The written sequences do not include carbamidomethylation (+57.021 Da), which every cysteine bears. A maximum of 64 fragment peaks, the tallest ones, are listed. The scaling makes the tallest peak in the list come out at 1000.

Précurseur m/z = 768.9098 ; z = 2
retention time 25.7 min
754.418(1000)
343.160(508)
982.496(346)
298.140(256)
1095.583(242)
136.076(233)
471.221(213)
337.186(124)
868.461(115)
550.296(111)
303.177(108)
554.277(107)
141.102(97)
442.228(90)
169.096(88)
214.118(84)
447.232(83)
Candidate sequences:
* VNEVLNNPPLGSQR (confidence 0.99)
PTMs: none
Formula: C65H109N21O22
Error: -0.4 ppm
Backbone bonds with an ion: 8 of 13
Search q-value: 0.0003
Annotation: 754.418 -> y7, 343.160 -> b3, 982.496 -> y9, 1095.583 -> y10, 868.461 -> y8, 303.177 -> y2, 442.228 -> b4, 214.118 -> b2, 447.232 -> y4

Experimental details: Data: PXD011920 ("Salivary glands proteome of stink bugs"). Conditions of this sample: material: salivary glands (mature females); extract: soluble protein, trypsin digest. The protease here was trypsin. Tandem mass spectra were obtained on Q Exactive Plus.